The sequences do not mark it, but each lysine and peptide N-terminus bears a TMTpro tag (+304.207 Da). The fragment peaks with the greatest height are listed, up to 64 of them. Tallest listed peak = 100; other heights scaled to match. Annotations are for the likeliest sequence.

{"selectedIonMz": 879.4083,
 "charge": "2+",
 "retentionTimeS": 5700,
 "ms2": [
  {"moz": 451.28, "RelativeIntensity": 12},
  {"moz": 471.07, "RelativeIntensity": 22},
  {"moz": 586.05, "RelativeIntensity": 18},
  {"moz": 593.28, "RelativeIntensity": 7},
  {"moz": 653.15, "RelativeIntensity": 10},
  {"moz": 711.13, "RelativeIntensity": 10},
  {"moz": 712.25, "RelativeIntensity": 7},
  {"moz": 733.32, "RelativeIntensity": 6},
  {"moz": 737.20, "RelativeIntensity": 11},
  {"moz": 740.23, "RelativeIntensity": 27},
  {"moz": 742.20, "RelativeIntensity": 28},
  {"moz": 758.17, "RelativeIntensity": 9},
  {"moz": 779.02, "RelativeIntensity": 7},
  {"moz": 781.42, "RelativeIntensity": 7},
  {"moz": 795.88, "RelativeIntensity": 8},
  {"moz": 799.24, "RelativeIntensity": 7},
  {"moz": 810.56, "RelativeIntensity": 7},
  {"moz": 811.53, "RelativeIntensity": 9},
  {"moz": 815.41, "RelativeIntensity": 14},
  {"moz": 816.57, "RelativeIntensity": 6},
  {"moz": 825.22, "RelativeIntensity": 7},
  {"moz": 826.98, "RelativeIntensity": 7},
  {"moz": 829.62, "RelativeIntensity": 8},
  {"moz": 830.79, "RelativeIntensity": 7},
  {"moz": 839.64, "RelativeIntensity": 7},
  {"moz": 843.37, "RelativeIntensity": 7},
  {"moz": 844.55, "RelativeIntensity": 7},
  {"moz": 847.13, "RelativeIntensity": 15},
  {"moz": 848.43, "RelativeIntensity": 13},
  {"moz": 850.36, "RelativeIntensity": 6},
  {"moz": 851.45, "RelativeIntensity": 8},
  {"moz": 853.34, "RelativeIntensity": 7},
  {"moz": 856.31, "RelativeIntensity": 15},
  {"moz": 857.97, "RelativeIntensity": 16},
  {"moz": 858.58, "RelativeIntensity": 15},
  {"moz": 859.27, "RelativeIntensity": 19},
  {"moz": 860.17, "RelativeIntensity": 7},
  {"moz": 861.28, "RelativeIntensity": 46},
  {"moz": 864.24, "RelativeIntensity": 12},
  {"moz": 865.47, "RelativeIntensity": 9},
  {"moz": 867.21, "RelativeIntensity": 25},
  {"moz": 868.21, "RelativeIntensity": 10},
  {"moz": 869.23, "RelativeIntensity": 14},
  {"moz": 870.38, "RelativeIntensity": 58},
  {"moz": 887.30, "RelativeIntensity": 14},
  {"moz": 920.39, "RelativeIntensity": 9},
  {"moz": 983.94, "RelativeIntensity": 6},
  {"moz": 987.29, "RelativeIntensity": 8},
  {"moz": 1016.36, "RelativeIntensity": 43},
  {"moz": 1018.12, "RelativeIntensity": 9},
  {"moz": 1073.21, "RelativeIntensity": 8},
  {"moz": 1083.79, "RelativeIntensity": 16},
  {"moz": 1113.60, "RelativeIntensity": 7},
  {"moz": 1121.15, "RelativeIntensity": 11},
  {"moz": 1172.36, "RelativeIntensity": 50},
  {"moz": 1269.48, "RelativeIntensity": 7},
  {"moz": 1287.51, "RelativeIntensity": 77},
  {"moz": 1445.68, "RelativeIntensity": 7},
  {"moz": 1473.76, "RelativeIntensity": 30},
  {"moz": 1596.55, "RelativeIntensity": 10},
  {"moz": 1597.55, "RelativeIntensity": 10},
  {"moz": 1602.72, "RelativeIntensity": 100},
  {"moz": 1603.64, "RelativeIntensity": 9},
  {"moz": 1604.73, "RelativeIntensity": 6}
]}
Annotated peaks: {"y3 +WEH": 471.07, "y4 +D": 586.05, "y6 +GV": 742.20, "b3 +SNS": 593.28, "b4 +F": 740.23, "b5 +F": 887.30, "b6 +E": 1016.36, "b8 +GV": 1172.36, "b9 +D": 1287.51, "b10 +W": 1473.76, "b11 +E": 1602.72, "y7-H2O": 853.34, "b5-H2O": 869.23, "b9-H2O": 1269.48, "a5": 859.27, "a10": 1445.68, "prec-H2O(2+)": 870.38, "b11 13C": 1603.64}
Likeliest peptide: SNSFFEGVDWEH (very high, 99%)
Modifications: only the fixed ones
Formula: C74[13C]7H109N17[15N]2O25
Calculated mass: 1756.8018 Da
Precursor error: +0.2 ppm
Matched intensity: 53%
Protein match: Serine/threonine-protein kinase 38 (STK38, Q15208)
Location: 378-389
Species: Homo sapiens
Measured neutral mass: 1756.802 Da
Order not shown by the fragments: S1-S3, G7-V8

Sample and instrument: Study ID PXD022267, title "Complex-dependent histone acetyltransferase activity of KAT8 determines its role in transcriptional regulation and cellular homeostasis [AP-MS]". The analysed material came from Homo sapiens. Sample conditions: strain: THP-1; material: cells, anti-FLAG immunoprecipitate; treatment: anti-FLAG pull-down; mixed bait: parental, FLAG-KANSL2, FLAG-KANSL3, FLAG-KAT8. Protein cleavage by trypsin. Recorded with CID fragmentation (instrument: Orbitrap Fusion Lumos). MS2 resolution: low (0.5 m/z tolerance).